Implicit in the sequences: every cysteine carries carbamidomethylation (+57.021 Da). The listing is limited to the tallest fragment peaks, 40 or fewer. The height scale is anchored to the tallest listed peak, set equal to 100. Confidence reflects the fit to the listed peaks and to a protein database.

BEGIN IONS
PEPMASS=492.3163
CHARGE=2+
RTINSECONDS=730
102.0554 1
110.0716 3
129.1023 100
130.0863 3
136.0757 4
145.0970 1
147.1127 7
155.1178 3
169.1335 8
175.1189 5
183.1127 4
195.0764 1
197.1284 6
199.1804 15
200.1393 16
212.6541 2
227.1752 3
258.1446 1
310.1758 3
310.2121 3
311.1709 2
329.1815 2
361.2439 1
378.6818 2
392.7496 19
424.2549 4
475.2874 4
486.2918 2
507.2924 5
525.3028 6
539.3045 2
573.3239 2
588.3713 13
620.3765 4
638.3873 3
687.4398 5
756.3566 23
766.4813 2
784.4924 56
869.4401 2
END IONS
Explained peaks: 129.1023 [y1-H2O], 130.0863 [y1-NH3], 147.1127 [y1], 183.1127 [b2-NH3], 200.1393 [b2], 310.2121 [internal PVI], 311.1709 [internal INT-H2O], 329.1815 [internal INT], 361.2439 [y3], 392.7496 [y7++], 424.2549 [internal PVIN], 475.2874 [y4], 525.3028 [internal PVINT], 588.3713 [y5], 638.3873 [internal PVINTI], 687.4398 [y6], 766.4813 [y7-H2O], 784.4924 [y7]
Sequences that fit:
* AKPVINTIK: 99%
Molecular formula: C45H82N12O12
Theoretical neutral mass: 982.6175 Da
Error: +0.5 ppm
Explained intensity: 72%
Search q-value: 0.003
Observed mass: 982.618 Da
Specificity: one end was not made by the enzyme
Order taken from the database: A1-K2, T7-I8

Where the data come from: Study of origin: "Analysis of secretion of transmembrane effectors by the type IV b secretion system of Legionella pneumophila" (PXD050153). Species: Legionella pneumophila. The enzyme used for digestion was trypsin. Acquisition: HCD on Q Exactive.